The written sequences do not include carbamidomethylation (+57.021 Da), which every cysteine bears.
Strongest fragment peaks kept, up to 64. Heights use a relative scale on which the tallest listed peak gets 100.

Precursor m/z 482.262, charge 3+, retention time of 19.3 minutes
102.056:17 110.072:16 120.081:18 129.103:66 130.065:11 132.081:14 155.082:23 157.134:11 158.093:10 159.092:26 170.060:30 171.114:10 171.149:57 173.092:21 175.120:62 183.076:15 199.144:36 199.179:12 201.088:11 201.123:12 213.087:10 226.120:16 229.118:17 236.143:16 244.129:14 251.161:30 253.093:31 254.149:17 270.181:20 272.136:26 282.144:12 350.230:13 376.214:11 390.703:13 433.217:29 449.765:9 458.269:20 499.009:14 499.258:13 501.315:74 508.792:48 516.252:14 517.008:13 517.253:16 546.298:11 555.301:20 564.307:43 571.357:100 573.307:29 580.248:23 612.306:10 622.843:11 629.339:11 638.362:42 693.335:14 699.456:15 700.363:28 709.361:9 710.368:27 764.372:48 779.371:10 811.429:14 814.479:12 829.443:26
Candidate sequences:
1) EAVETTDKPTVVR [0.99]
Share of listed intensity explained: 30%; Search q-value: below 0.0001; From protein: 1-deoxy-D-xylulose-5-phosphate synthase (dxs, Q0RNZ8); Residues: 523-535; Taxon: Frankia alni; Observed mass: 1443.764 Da
Fragment ions: 102.056 -> a1+ | 158.093 -> y1-NH3+ | 173.092 -> a2+ | 175.120 -> y1+ | 183.076 -> b2-H2O+ | 201.088 -> b2+ | 282.144 -> b3-H2O+ | 350.230 -> y6++ | 458.269 -> y8++ | 508.792 -> y9++ | 564.307 -> y10-H2O++ | 571.357 -> y5+ | 573.307 -> y10++ | 622.843 -> y11++ | 699.456 -> y6+ | 814.479 -> y7+

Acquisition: Biological source: Frankia alni ACN14a. Recorded for this sample: strain: ACN14a. The proteins underwent trypsin digestion. These spectra were measured on Q Exactive.